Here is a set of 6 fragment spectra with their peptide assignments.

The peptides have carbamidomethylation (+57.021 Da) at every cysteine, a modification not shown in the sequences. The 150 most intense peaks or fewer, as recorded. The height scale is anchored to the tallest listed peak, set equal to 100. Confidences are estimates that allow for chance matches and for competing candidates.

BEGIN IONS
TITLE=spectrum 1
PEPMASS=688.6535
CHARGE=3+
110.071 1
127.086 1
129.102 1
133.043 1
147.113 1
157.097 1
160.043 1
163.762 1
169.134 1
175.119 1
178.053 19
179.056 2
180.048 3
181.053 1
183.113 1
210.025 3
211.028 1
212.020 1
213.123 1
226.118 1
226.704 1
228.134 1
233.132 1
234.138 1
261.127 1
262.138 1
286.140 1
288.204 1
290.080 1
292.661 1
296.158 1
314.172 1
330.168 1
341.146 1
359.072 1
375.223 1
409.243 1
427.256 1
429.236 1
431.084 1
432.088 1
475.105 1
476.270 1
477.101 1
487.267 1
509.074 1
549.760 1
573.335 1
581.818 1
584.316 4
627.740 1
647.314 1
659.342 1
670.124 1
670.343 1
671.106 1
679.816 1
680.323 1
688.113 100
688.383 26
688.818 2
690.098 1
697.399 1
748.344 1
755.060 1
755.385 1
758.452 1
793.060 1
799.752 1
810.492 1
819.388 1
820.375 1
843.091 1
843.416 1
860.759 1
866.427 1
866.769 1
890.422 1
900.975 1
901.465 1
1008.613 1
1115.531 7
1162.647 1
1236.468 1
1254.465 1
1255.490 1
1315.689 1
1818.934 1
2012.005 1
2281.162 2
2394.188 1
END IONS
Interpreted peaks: 175.119 (y1), 487.267 (y4), 584.316 (y5), 292.661 (y5²⁺), 697.399 (y6), 810.492 (y7), 1254.465 (b11), 627.740 (b11²⁺), 1236.468 (b11-H2O), 110.071 (Imm-H), 133.043 (Imm-C(cam))
Rank 1: EPHPQDSSSCEILPSQPR
Chance of being right: 90%
PTMs: only the fixed ones | Chemical formula: C85H134N26O32S | Protein match: Amyloid beta precursor protein binding family B member 2 (APBB2, Q92870)

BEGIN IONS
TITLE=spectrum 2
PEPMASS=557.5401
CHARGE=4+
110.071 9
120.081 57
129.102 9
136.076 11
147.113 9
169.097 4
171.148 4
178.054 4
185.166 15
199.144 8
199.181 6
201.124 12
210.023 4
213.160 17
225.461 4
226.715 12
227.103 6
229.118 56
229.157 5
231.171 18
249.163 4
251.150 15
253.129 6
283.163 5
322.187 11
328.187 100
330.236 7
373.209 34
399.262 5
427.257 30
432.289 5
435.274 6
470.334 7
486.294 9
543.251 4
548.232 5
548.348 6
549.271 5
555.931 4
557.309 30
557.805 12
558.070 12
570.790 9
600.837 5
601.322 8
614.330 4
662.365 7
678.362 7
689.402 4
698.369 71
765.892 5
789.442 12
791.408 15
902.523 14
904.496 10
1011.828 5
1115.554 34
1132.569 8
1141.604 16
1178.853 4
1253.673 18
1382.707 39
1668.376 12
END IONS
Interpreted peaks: 147.113 (y1), 373.209 (y3), 486.294 (y4), 601.322 (y5), 698.369 (y6), 251.150 (b2), 322.187 (b3), 435.274 (b4), 548.348 (b5), 570.790 (b10²⁺), 1253.673 (b11), 1382.707 (b12), 129.102 (y1-H2O), 110.071 (Imm-H), 120.081 (Imm-F)
Rank 1: LHAIIDPNHEIEFPDIPEK
Chance of being right: 99%
PTMs: none | Chemical formula: C102H155N25O31 | Protein match: Dual specificity protein kinase TTK (TTK, P33981)

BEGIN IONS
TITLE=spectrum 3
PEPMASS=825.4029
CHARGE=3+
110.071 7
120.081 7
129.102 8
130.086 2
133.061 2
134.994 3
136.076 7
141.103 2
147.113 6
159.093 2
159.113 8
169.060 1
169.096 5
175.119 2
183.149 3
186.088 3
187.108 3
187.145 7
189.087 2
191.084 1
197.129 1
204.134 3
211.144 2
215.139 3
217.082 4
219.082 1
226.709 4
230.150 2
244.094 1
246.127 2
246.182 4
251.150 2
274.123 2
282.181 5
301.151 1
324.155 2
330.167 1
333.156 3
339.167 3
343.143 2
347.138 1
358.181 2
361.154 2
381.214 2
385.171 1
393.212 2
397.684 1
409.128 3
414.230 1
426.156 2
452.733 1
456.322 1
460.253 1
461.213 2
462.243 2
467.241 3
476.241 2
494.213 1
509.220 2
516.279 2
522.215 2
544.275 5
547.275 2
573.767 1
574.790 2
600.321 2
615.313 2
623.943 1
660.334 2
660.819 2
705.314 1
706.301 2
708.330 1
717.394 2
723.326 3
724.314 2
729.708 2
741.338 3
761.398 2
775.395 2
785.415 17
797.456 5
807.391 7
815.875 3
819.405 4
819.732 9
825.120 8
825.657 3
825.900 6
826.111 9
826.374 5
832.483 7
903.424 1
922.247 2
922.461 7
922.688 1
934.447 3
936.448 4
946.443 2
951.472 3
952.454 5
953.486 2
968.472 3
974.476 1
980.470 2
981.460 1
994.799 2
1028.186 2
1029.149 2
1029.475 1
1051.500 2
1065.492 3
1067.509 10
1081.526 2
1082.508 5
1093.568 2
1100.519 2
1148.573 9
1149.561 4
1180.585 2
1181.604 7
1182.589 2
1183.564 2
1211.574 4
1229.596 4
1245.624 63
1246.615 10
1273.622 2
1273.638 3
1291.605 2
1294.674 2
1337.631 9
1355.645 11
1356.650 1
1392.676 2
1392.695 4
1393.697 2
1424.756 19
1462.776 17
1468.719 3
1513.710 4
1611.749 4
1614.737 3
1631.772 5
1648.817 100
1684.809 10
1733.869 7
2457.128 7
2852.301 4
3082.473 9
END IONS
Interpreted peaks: 175.119 (y1), 460.253 (y4), 785.415 (y7), 393.212 (y7²⁺), 1148.573 (y10), 574.790 (y10²⁺), 1245.624 (y11), 1392.695 (y12), 1733.869 (y15), 1093.568 (y19²⁺), 426.156 (b3), 741.338 (b6), 951.472 (b8), 476.241 (b8²⁺), 1082.508 (b9), 1229.596 (b10), 452.733 (y8-H2O²⁺), 409.128 (b3-NH3), 522.215 (b4-NH3), 723.326 (b6-H2O), 724.314 (b6-NH3), 934.447 (b8-NH3), 467.241 (b8-H2O²⁺), 1065.492 (b9-NH3), 1211.574 (b10-H2O), 819.405 (precursor-H2O³⁺), 819.732 (precursor-NH3³⁺), 324.155 (int PPE), 461.213 (int PPEH), 110.071 (Imm-H), 120.081 (Imm-F), 1393.697 (y12 M+1)
Rank 1: QCHLTTPIMFPPEHPVEEVGR
Chance of being right: 99%
PTMs: only the fixed ones | Chemical formula: C109H168N30O32S2

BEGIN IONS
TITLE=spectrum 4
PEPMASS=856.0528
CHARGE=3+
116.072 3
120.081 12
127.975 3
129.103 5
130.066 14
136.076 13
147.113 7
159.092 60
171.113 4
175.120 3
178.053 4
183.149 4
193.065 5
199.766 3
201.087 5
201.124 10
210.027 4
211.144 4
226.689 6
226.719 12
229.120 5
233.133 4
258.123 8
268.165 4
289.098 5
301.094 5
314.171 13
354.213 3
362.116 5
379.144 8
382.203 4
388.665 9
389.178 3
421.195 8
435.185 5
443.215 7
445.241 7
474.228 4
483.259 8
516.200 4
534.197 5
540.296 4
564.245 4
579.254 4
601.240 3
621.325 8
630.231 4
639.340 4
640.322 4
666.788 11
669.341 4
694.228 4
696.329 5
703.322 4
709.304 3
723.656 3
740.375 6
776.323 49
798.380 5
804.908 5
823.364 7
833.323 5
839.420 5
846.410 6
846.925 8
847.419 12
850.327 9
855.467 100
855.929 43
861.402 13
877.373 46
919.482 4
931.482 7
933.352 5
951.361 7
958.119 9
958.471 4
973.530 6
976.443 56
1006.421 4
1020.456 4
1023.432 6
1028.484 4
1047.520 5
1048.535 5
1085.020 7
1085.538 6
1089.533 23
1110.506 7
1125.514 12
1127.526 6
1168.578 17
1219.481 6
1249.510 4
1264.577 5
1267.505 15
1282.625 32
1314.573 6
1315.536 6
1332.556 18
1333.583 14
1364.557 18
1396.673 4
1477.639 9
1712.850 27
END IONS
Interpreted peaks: 147.113 (y1), 564.245 (y4), 776.323 (y6), 388.665 (y6²⁺), 877.373 (y7), 976.443 (y8), 1089.533 (y9), 1023.432 (b9), 1267.505 (b11), 1364.557 (b12), 1477.639 (b13), 129.103 (y1-H2O), 130.066 (y2-NH3²⁺), 1282.625 (y11-NH3), 1396.673 (y12-H2O), 1006.421 (b9-NH3), 1249.510 (b11-H2O), 120.081 (Imm-F)
Rank 1: ESSFEESNIEDPLIVTPDCQEK
Chance of being right: 90%
PTMs: only the fixed ones | Chemical formula: C108H168N26O44S | Protein match: Serine/threonine-protein kinase greatwall (MASTL, Q96GX5)

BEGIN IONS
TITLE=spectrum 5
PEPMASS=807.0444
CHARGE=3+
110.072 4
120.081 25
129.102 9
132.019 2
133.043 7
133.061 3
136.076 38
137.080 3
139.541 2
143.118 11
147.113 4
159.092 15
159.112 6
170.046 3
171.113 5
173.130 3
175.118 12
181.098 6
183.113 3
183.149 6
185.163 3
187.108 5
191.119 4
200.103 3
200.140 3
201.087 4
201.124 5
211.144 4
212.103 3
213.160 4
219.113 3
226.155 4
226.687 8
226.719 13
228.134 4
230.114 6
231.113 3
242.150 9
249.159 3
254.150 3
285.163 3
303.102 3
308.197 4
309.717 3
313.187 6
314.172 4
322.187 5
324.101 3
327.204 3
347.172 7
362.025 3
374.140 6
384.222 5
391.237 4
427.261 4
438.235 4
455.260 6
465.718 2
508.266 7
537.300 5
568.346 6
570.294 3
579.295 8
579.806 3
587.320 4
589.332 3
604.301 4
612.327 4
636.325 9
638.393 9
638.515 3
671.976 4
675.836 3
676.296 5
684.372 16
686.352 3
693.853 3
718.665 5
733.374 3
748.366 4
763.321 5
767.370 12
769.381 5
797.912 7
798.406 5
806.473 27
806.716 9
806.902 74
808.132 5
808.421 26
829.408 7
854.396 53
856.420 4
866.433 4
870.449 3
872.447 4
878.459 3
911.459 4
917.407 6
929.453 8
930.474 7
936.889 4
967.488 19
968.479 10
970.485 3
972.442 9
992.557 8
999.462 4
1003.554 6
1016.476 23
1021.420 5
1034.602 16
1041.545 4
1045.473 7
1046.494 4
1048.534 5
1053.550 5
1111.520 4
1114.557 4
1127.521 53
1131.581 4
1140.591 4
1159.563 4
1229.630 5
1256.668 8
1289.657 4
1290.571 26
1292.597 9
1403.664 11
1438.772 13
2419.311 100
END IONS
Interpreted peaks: 175.118 (y1), 322.187 (y2), 508.266 (y3), 636.325 (y4), 767.370 (y5), 854.396 (y6), 967.488 (y7), 1127.521 (y8), 1290.571 (y9), 1403.664 (y10), 219.113 (b2), 347.172 (b3), 676.296 (b6), 763.321 (b7), 917.407 (b9), 1016.476 (b10), 1292.597 (b12), 1111.520 (b11-H2O), 191.119 (a2), 254.150 (int PGV), 120.081 (Imm-F), 133.043 (Imm-C(cam)), 136.076 (Imm-Y), 159.092 (Imm-W), 137.080 (Imm-Y M+1)
Rank 1: AFQAEESPGVIYCISMQWFR
Chance of being right: 99%
PTMs: only the fixed ones | Chemical formula: C110H159N27O31S2 | Protein match: Ubiquitin carboxyl-terminal hydrolase 20 (USP20, Q9Y2K6)

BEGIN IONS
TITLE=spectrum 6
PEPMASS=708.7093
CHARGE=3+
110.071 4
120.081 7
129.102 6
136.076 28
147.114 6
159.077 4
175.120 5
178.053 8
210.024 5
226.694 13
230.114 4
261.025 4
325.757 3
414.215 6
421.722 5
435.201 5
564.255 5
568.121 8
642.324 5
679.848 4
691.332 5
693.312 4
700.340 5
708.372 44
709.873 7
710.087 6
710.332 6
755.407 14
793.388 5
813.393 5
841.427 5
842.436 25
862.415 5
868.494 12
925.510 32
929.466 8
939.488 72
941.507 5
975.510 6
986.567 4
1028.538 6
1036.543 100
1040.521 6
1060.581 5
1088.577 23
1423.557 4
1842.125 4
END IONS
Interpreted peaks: 147.114 (y1), 842.436 (y8), 421.722 (y8²⁺), 939.488 (y9), 1036.543 (y10), 414.215 (b3), 642.324 (b5), 755.407 (b6), 868.494 (b7), 925.510 (b8), 1088.577 (b9), 129.102 (y1-H2O), 1060.581 (a9), 110.071 (Imm-H), 136.076 (Imm-Y)
Rank 1: YIHVELIGYPPPSSSSHIK
Chance of being right: 99%
PTMs: none | Chemical formula: C99H150N24O28 | Protein match: E3 ubiquitin-protein ligase HERC2 (HERC2, O95714)

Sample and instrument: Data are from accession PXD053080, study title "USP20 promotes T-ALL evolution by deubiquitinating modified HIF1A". Material from Homo sapiens was analysed. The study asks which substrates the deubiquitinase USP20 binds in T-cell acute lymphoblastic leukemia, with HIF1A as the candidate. The enzyme used for digestion was trypsin. The measurements were made on Orbitrap Exploris 480. Fragments with a clear isotope pattern were recalculated as singly charged ions.